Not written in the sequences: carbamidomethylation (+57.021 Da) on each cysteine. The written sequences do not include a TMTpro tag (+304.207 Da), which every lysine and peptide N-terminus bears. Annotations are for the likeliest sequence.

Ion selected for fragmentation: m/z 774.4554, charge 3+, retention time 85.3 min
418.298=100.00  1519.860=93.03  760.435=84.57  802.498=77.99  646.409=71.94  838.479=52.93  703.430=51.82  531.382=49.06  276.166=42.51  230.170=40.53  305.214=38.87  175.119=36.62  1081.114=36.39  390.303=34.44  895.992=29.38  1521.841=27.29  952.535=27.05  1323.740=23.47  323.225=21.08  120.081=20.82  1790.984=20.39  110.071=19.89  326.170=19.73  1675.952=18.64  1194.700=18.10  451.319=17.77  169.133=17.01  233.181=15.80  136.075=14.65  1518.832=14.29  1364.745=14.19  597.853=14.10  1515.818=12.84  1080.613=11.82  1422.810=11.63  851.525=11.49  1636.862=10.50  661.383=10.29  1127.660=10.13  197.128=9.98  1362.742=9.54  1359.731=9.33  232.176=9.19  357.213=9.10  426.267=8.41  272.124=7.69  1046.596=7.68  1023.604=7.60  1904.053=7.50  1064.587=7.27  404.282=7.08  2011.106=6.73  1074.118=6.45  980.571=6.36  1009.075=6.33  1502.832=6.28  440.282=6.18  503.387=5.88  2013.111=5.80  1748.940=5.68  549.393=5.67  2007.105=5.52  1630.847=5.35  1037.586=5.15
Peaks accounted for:
175.119 y1
276.166 y2
851.525 y4
426.267 y4++
980.571 y5
1194.700 y7
597.853 y7++
1323.740 y8
1422.810 y9
1519.860 y10
760.435 y10++
1675.952 y12
838.479 y12++
1790.984 y13
895.992 y13++
1904.053 y14
952.535 y14++
418.298 b1
531.382 b2
646.409 b3
703.430 b4
802.498 b5
1127.660 b8
1023.604 b13++
1074.118 b14++
1064.587 y6-NH3
1502.832 y10-NH3
390.303 a1
503.387 a2
169.133 int(VP-CO)
197.128 int(VP)
272.124 int(DGV)
326.170 int(PVE)
305.214 cleaved tag
Call: IIDGVPVEITEKE[Methyl]TR
Assignment confidence: probable
Close rivals: -
Modified residues: methylation on E13
Theoretical neutral mass: 2320.3499 Da
Precursor mass error: -2.4 ppm
Share of listed intensity explained: 72%
Bond coverage: 12 of 14
From protein: Periostin (POSTN, Q15063)
Protein positions: 736-750
Measured neutral mass: 2320.344 Da
Stretches of unproven order: I9-T10, K12-E13

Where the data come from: Sampled organism(s): Homo sapiens. Enzyme used for proteolysis: trypsin. Instrument and fragmentation method: Orbitrap Exploris 480, HCD.